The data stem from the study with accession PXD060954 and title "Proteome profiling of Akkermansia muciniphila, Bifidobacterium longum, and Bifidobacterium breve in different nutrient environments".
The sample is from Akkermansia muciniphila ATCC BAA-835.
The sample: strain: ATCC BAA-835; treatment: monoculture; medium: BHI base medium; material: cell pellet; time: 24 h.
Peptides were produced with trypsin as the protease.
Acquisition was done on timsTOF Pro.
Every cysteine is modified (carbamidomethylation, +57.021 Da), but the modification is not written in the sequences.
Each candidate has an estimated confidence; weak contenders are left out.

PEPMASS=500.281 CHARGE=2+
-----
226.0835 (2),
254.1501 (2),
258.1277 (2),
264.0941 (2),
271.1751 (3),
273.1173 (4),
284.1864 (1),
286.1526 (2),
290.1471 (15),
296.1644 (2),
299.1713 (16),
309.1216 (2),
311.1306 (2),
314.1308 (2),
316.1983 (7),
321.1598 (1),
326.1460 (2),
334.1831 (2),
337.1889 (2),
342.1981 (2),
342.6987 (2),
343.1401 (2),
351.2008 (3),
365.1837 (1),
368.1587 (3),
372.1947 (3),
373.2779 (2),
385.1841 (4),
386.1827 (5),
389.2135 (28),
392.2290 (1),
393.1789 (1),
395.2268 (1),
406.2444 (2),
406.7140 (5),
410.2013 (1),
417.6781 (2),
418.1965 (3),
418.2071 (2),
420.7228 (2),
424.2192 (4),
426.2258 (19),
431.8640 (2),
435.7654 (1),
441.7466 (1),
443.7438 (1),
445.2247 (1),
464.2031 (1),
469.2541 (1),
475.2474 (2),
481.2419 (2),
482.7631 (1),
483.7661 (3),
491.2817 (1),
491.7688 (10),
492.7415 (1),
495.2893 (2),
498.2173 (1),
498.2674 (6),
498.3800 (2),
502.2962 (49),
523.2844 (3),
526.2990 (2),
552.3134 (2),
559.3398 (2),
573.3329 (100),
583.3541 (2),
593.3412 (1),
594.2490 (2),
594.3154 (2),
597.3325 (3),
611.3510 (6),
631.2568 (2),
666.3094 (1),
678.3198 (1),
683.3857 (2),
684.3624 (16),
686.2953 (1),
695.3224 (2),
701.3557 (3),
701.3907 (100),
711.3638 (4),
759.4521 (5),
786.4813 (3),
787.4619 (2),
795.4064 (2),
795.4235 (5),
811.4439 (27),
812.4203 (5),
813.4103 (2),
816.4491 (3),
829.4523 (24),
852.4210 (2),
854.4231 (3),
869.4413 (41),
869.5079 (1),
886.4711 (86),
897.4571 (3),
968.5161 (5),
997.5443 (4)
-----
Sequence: IGQQALVDR
Match probability: 99%
Modifications: none; Monoisotopic mass: 998.5509 Da; Explained intensity: 76%; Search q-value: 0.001; Protein match: ATPase associated with various cellular activities AAA_3 (Amuc_1781, B2UMP3); Position in protein: 29-37; Protein's organism: Akkermansia muciniphila; Peptide ends: one end was not made by the enzyme
Peak assignments: 271.1751 a3; 273.1173 y2-17; 290.1471 y2; 299.1713 b3; 342.1981 y6-18^2; 351.2008 y6^2; 385.1841 int GQQA; 389.2135 y3; 406.7140 y7-17^2; 410.2013 b4-17; 443.7438 y8^2; 481.2419 b5-17; 491.2817 precursor-18^2; 491.7688 precursor-17^2; 498.2674 b5; 502.2962 y4; 573.3329 y5; 583.3541 a6; 593.3412 b6-18; 594.3154 b6-17; 611.3510 b6; 683.3857 y6-18; 684.3624 y6-17; 701.3907 y6; 811.4439 y7-18; 812.4203 y7-17; 829.4523 y7; 869.4413 y8-17; 886.4711 y8